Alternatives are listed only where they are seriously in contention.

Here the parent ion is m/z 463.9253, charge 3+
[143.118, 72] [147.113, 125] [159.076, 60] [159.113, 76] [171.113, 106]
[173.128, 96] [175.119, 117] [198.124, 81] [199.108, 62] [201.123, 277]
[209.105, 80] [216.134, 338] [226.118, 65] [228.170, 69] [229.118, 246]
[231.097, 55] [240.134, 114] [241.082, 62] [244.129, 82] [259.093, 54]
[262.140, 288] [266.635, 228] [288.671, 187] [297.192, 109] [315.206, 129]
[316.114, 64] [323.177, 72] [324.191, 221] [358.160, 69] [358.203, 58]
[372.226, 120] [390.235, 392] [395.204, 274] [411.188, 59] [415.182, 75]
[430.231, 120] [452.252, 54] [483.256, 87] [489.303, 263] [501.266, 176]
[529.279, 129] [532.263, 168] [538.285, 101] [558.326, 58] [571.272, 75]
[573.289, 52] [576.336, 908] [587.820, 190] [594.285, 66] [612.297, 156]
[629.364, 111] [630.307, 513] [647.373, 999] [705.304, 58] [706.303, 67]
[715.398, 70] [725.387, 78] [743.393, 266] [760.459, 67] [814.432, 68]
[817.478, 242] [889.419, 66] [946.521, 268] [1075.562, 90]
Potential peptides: {"SKVEEGLASVKDK": "99%"}
Modified residues: none; Calculated mass: 1388.7511 Da; Bond coverage: 11 of 12; Residues the ladder does not order: S1-K2
Assigned peaks: {"647.373": "y6", "576.336": "y5", "630.307": "b6", "390.235": "y3", "216.134": "b2", "262.140": "y2", "201.123": "int VE-CO", "946.521": "y9", "743.393": "b7", "489.303": "y4", "229.118": "int VE", "817.478": "y8", "324.191": "y6^2", "587.820": "y11^2", "288.671": "y5^2", "612.297": "b6-H2O", "315.206": "b3", "529.279": "y10-H2O^2", "147.113": "y1", "430.231": "int SVKD", "372.226": "y3-H2O", "629.364": "y6-H2O", "297.192": "b3-H2O", "171.113": "int GL", "538.285": "y10^2", "1075.562": "y10", "244.129": "y2-H2O", "198.124": "b2-H2O", "725.387": "b7-H2O", "415.182": "int VEEG", "143.118": "int GL-CO", "715.398": "a7", "358.160": "int VEE", "228.170": "int KV", "814.432": "b8", "760.459": "y7", "316.114": "int EEG", "241.082": "int EE-H2O", "199.108": "b2-NH3", "159.076": "int AS", "558.326": "y5-H2O", "231.097": "int EE-CO", "259.093": "int EE", "573.289": "b5"}

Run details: Sample species: Arabidopsis thaliana. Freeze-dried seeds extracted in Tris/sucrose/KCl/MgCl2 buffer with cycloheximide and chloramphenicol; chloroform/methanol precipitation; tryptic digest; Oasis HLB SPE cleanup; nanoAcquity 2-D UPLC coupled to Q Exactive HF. Sample conditions: strain: Columbia-0; material: germinating seeds; genotype: wild type; extract: total protein, chloroform/methanol precipitation, tryptic digest. Digestion of the proteins employed trypsin. Run on Q Exactive HF, fragmented with HCD.